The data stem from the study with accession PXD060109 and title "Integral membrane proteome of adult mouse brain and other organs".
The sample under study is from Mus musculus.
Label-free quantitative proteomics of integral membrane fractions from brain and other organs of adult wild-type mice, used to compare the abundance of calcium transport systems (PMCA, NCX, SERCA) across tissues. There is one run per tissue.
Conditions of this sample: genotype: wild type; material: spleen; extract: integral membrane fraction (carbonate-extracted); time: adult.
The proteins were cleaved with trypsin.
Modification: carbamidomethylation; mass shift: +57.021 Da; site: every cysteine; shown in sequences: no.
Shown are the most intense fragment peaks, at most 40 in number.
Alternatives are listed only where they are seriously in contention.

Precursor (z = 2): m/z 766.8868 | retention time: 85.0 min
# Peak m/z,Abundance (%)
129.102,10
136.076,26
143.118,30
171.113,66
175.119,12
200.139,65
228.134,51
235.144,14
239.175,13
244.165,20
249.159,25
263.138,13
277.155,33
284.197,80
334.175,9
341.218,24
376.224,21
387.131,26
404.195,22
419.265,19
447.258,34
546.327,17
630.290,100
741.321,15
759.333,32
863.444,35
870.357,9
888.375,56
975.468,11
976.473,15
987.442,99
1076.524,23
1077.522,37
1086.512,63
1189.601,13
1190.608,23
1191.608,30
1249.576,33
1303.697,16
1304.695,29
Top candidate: AVLYVVEEPECPK, probability 0.99
Elemental formula: C69H109N15O22S
Precursor mass error: -0.1 ppm
Backbone bonds with an ion: 9 of 12
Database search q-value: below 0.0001
Measured neutral mass: 1531.759 Da
Fragment assignments: y1-H2O 129.102, Imm-Y 136.076, a2 143.118, b2 171.113, internal YV-CO 235.144, y2 244.165, internal LY-CO 249.159, internal YV 263.138, internal LY 277.155, b3 284.197, internal VLY 376.224, internal PEC 387.131, y3 404.195, a4 419.265, b4 447.258, b5 546.327, y5 630.290, y6-H2O 741.321, y6 759.333, y7-H2O 870.357, y7 888.375, y8 987.442, y9 1086.512, y10 1249.576